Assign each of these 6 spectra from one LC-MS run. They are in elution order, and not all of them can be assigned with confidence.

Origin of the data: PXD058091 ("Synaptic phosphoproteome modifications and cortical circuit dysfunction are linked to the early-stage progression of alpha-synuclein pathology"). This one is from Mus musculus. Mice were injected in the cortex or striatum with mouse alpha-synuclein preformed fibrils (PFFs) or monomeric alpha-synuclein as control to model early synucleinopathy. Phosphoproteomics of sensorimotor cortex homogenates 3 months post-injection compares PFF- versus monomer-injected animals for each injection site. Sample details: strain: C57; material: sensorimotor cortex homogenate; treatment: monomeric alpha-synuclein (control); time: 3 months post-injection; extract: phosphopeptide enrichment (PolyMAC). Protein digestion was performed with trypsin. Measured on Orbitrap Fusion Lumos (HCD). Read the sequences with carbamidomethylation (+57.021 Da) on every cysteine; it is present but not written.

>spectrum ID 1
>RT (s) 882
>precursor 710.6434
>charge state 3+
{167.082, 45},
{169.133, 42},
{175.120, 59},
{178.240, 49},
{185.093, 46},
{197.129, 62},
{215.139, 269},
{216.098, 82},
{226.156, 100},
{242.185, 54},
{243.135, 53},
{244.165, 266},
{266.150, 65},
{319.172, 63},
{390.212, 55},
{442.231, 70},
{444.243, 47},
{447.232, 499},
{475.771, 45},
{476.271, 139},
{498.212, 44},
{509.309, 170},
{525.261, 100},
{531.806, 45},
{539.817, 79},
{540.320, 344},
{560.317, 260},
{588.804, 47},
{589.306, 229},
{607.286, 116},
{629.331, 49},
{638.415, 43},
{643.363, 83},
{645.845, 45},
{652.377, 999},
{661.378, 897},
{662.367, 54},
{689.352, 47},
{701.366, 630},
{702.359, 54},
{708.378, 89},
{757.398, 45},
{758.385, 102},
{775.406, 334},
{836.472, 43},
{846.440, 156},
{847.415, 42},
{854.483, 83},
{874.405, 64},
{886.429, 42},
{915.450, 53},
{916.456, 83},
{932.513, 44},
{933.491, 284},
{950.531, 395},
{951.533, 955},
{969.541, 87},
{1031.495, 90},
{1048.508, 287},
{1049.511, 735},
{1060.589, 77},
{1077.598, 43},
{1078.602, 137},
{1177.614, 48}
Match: SSS[Phospho]PDKNEGSQSANTIGAGSR 45% / S[Phospho]SSPDKNEGSQSANTIGAGSR 15% / SS[Phospho]SPDKNEGSQSANTIGAGSR 15% / SSSPDKNEGS[Phospho]QSANTIGAGSR 10%
The doubt is over which residue is modified.
Protein match: CLIP associating protein 2 (Clasp2, Q08EB5) | Protein's organism: Mus musculus
Fragment annotation, assuming the first:
175.120	y1
319.172	y3
390.212	y4
447.232	y5
560.317	y6
643.363	y7-H2O
757.398	y8-H2O
758.385	y8-NH3
775.406	y8
846.440	y9
886.429	y18-NH3++
916.456	y10-NH3
933.491	y10

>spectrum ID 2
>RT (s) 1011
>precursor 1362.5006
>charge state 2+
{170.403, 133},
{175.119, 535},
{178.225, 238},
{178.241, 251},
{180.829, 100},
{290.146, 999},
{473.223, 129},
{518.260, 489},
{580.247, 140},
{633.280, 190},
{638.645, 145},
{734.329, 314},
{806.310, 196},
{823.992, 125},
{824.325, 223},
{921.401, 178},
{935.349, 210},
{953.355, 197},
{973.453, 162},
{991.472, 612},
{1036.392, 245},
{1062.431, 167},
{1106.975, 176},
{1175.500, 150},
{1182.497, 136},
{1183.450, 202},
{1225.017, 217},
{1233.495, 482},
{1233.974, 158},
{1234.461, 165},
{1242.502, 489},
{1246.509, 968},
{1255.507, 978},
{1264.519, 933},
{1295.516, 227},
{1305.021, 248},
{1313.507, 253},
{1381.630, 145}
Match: EGEAAGGDHETES[Phospho]TS[Phospho]DKETDIDDR 30% / EGEAAGGDHETES[Phospho]T[Phospho]SDKETDIDDR 30% / EGEAAGGDHETEST[Phospho]S[Phospho]DKETDIDDR 20%
The doubt is over which residue is modified.
Fragment annotation, assuming the first:
175.119	y1
290.146	y2
518.260	y4
633.280	y5
734.329	y6
806.310	b9-H2O
824.325	b9
935.349	b10-H2O
953.355	b10
973.453	y8-H2O
991.472	y8
1036.392	b11-H2O
1175.500	y10-H3PO4
1183.450	b12
1255.507	y10-H2O
1313.507	precursor-H3PO4++

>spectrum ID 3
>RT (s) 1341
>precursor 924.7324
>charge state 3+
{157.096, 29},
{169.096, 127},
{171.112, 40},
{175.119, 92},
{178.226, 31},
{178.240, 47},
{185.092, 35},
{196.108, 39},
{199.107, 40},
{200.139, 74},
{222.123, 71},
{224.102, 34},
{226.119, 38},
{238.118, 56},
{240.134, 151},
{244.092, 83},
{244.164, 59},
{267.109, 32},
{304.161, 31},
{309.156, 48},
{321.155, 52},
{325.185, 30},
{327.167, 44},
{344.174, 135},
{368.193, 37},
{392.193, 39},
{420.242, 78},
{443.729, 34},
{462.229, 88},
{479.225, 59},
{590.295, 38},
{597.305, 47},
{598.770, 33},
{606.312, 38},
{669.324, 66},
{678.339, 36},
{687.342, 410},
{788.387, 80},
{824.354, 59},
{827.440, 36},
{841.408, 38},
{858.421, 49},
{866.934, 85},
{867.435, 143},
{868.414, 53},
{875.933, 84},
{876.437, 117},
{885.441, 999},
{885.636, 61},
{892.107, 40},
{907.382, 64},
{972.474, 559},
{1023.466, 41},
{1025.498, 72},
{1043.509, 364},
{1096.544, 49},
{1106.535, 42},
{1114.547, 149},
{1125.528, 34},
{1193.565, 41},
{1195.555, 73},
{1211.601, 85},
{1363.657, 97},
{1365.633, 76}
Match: AKPAAQS[Phospho]EEETATS[Phospho]PAASPTPQSAER 65% / AKPAAQS[Phospho]EEETAT[Phospho]SPAASPTPQSAER 15% / AKPAAQSEEET[Phospho]ATS[Phospho]PAASPTPQSAER 10% / AKPAAQSEEETAT[Phospho]S[Phospho]PAASPTPQSAER 5%
The doubt is over which residue is modified.
Protein match: Eukaryotic translation initiation factor 3 subunit B (Eif3b, Q8JZQ9) | Protein's organism: Mus musculus
Fragment annotation, assuming the first:
157.096	int(SP-CO)
169.096	int(PA)
171.112	int(PT-CO)
175.119	y1
185.092	int(SP)
199.107	int(PT)
200.139	b2
226.119	int(PQ)
240.134	int(PAA)
304.161	y2
309.156	int(TPQ-H2O)
327.167	int(TPQ)
344.174	y6++
368.193	int(PAAQ)
462.229	y4
687.342	y6
788.387	y7
867.435	y8-H2O
868.414	y8-NH3
885.441	y8
972.474	y9
1023.466	b10-H3PO4
1025.498	y10-H2O
1043.509	y10
1096.544	y11-H2O
1114.547	y11
1195.555	b12-H3PO4
1211.601	y12

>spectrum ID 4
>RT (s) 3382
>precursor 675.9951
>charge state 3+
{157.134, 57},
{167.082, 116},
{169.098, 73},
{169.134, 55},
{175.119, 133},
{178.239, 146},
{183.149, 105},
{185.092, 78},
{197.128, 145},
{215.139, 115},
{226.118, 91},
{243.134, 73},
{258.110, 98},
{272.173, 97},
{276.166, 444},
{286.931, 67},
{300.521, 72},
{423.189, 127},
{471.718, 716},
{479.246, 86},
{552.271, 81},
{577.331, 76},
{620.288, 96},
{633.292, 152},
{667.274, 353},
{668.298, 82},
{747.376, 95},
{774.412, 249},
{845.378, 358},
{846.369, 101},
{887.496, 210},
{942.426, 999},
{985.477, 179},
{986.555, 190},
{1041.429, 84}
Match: KYLTAS[Phospho]QLVPPDNQDTR 90% / KYLT[Phospho]ASQLVPPDNQDTR 10%
The doubt is over which residue is modified.
Formula: C84H137N24O32P | Protein match: Phosphatidylinositol 4-kinase alpha (Pi4ka, E9Q3L2) | Protein's organism: Mus musculus
Fragment annotation, assuming the first:
169.134	int(VP-CO)
175.119	y1
197.128	int(VP)
215.139	int(LT)
276.166	y2
423.189	y7++
471.718	y8++
577.331	b5
633.292	y5
774.412	b7-H3PO4
845.378	y7
887.496	b8-H3PO4
942.426	y8
985.477	b8
986.555	b9-H3PO4

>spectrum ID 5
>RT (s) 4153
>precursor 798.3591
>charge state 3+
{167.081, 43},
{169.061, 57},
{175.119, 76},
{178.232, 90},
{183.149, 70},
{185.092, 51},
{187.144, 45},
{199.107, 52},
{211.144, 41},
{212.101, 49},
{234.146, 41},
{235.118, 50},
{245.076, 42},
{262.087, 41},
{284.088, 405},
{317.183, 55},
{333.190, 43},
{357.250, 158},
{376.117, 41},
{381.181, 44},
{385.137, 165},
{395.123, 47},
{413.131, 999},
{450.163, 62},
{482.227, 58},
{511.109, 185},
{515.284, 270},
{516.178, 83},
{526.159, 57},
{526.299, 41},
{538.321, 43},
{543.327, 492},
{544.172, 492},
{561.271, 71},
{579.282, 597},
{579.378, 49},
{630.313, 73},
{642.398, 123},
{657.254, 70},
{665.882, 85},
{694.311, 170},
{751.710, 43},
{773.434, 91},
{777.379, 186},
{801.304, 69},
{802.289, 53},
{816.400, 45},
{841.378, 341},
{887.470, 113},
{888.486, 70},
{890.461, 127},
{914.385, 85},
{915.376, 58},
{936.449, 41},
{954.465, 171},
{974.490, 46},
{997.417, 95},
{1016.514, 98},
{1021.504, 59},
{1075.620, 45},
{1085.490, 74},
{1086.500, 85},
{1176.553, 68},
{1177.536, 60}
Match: TRS[Phospho]FDNLTTTCENMVPLASR 60% / T[Phospho]RSFDNLTTTCENMVPLASR 40%
The doubt is over which residue is modified.
Protein match: Phosphatidylinositol-3,5-bisphosphate 3-phosphatase MTMR3 (Mtmr3, Q8K296) | Protein's organism: Mus musculus
Fragment annotation, assuming the first:
175.119	y1
333.190	y3
526.299	y5-NH3
543.327	y5
642.398	y6
773.434	y7
801.304	b6
816.400	b7-H3PO4
887.470	y8
914.385	b7
997.417	b8-H2O
1016.514	y9
1176.553	y10

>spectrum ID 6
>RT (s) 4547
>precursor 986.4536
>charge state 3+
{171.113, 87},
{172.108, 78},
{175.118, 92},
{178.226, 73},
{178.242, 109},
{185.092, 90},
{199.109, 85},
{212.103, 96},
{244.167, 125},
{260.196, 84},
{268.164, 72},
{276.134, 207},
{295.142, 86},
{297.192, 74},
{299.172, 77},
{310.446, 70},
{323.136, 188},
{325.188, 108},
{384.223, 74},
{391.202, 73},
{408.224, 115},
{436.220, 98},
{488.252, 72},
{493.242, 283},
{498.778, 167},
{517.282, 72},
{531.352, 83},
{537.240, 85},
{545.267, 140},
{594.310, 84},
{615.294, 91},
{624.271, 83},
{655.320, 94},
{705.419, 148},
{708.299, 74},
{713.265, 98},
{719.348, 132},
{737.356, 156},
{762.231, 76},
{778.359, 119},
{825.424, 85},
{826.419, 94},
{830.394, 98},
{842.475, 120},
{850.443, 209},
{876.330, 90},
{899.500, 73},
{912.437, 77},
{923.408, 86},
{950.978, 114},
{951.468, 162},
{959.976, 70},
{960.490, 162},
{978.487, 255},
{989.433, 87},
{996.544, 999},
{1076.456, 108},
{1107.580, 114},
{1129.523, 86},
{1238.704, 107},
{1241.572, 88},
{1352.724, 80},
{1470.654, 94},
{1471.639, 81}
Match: GLQGPGLGYPTS[Phospho]S[Phospho]TEDLQPGHSSASLIK 25% / GLQGPGLGY[Phospho]PTSS[Phospho]TEDLQPGHSSASLIK 20% / GLQGPGLGYPT[Phospho]SS[Phospho]TEDLQPGHSSASLIK 10% / GLQGPGLGYPTS[Phospho]ST[Phospho]EDLQPGHSSASLIK 10%
The doubt is over which residue is modified.
Fragment annotation, assuming the first:
171.113	b2
212.103	int(GPG)
260.196	y2
268.164	int(PGL)
299.172	b3
325.188	int(GPGL)
436.220	b5-NH3
488.252	int(PGLGY)
493.242	b6-NH3
498.778	y10++
531.352	y5
537.240	int(PGHSSA)
705.419	y7
825.424	b9-H2O
826.419	b9-NH3
842.475	y8
899.500	y9
996.544	y10
1107.580	y11-NH3
1352.724	y13